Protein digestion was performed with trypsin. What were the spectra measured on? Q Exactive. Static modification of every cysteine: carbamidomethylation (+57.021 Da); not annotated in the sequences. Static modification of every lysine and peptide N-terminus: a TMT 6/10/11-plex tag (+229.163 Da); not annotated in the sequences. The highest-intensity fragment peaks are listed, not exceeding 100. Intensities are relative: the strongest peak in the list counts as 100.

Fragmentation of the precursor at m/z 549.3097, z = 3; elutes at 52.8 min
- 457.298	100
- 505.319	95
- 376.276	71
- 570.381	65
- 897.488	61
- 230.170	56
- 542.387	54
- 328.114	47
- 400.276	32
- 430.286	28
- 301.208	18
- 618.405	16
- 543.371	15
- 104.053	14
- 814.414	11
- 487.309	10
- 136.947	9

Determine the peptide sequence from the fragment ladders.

A neutral mass of 1644.907 Da follows from the precursor at m/z 549.3097 with charge 3+.

Here is the y series, read from the C-terminus and starting from water plus a proton (19.018):
y1 376.276: +357.258 = K(+229.16)
y2 505.319: +129.043 = E
y3 618.405: +113.086 = L/I
Difference between MH+ and the last y ion: 1027.51 = a stretch that the mass alone does not identify

b series read N-terminus first; origin at a proton (1.007):
b1 301.208: +300.201 = A with the terminal +229.16
b2 400.276: +99.068 = V
b3 457.298: +57.022 = G
b4 570.381: +113.083 = L/I
b(n) 897.488: +327.107 = a stretch that the mass alone does not identify

Given the precursor mass, the b ion at 897.488 and the y ion at 618.405 break bonds that are 131.03 apart: M

Together the steps give AVGL(327.107 Da)MLEK, with each open stretch written as its mass. Each L may be isoleucine.

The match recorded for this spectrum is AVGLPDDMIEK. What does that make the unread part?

327.107 = PDD (calculated 327.107)
The whole peptide comes to 1644.916 Da, against 1644.907 measured.

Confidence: 99%
Peak annotations:
104.053  imm M
230.170  whole tag
301.208  b1
328.114  PDD internal
376.276  y1
400.276  b2
457.298  b3
487.309  y2-H2O
505.319  y2
542.387  a4
570.381  b4
618.405  y3
897.488  b7